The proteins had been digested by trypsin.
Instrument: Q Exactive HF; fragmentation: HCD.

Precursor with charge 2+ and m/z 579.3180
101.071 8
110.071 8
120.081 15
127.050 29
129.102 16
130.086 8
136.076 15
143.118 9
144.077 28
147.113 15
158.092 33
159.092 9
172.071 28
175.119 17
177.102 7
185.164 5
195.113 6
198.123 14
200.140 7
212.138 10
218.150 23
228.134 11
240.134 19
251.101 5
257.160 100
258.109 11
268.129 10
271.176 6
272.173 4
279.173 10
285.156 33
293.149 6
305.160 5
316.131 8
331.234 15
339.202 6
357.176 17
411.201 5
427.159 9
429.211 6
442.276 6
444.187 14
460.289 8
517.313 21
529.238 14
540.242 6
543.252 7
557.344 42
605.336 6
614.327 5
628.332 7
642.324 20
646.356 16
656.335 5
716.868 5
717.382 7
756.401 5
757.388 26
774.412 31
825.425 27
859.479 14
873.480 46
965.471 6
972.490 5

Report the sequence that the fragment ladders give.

The precursor m/z of 579.3180 at charge 2+ translates to a neutral mass of 1156.621 Da.

y ladder, read from the C-terminal end, beginning with water plus a proton (19.018):
y1 147.113: +128.095 = K
y2 218.150: +71.037 = A
y3 331.234: +113.084 = L/I
y4 517.313: +186.079 = W
y5 646.356: +129.043 = E
y6 774.412: +128.056 = Q
y7 873.480: +99.068 = V
Delta mass, final y ion to intact peptide (MH+): 284.15 = perhaps Q + R (order unknown)

Reading from the N-terminal end, the b series starts at a proton (1.007):
b1 172.071: +171.064 = N with the terminal +57.02
b2 285.156: +113.085 = L/I

This spectrum was matched to (cam)-NLVQEWLAK, which has a computed mass of 1156.624 Da. The masses do not tell L from I, so that choice is not read from the ladders.

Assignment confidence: good, 85%
Labelled peaks:
y1 +K	147.113
y2 +A	218.150
y3 +L	331.234
y4 +W	517.313
y5 +E	646.356
y6 +Q	774.412
y7 +V	873.480
b1 +(cam)-N	172.071
b2 +L	285.156
y1-H2O	129.102
y1-NH3	130.086
y2-H2O	200.140
y6-H2O	756.401
y6-NH3	757.388
b2-NH3	268.129
a1	144.077
a2	257.160
int VQ	228.134
int QE	258.109
int EW	316.131
int VQE	357.176
int EWL-H2O	411.201
int EWL	429.211
int QEW	444.187
int VQEW	543.252
imm. Q	101.071
imm. W	159.092